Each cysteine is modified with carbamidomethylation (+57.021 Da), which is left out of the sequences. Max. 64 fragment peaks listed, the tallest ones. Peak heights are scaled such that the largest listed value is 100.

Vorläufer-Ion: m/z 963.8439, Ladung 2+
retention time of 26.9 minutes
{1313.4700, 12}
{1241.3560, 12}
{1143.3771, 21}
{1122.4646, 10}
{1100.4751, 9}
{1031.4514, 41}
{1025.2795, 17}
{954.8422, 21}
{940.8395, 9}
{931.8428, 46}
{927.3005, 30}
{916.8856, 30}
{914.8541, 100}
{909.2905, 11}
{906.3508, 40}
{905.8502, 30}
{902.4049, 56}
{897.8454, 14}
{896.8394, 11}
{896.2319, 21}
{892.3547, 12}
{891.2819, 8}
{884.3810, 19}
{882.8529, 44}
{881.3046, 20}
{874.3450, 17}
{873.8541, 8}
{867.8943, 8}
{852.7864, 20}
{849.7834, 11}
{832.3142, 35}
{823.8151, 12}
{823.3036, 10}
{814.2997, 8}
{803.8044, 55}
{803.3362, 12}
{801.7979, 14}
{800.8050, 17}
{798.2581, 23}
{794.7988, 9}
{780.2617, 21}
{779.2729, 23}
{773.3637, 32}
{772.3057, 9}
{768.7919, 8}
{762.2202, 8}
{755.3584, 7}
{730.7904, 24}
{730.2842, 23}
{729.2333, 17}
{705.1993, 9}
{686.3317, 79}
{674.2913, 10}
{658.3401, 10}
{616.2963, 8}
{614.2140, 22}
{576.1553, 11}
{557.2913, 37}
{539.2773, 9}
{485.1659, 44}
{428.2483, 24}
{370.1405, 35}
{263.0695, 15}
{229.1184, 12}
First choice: VEAKEESEES(+79.97)DEDM(+15.99)GF (prob. 99%)
Mods: phosphorylation on S10 and oxidation on M14; Theoretical neutral mass: 1925.6762 Da; Neutral mass: 1925.673 Da
Fragment annotation: 914.8541 (prec-H3PO4++), 686.3317 (b6), 902.4049 (b8), 803.8044 (b14-H3PO4++), 931.8428 (prec-CH4SO++), 485.1659 (y4), 1031.4514 (b9), 557.2913 (b5), 370.1405 (y3), 832.3142 (b15-H3PO4++), 773.3637 (b7), 927.3005 (y8-H3PO4), 730.7904 (b13-H3PO4++ 13C), 428.2483 (b4), 798.2581 (y7-H3PO4), 730.2842 (b13-H3PO4++), 779.2729 (b13++), 614.2140 (y5), 896.2319 (y7), 954.8422 (prec-H2O++), 1143.3771 (y10-H3PO4), 881.3046 (b15++), 852.7864 (b14++), 884.3810 (b8-H2O), 729.2333 (y6), 1025.2795 (y8), 800.8050 (y14-H3PO4++), 263.0695 (int. DM(+15.99)), 1313.4700 (b11), 229.1184 (b2), 1241.3560 (y10), 849.7834 (y14++), 658.3401 (a6), 1100.4751 (b10-H3PO4), 539.2773 (b5-H2O), 755.3584 (b7-H2O)

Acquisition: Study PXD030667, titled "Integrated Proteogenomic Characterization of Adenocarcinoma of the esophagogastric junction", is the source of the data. Sample source (organism): Homo sapiens. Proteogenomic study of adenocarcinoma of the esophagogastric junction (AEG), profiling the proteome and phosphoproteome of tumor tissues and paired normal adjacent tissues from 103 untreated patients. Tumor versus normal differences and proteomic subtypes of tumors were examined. Proteins were cut into peptides with trypsin. Source instrument: autoflex.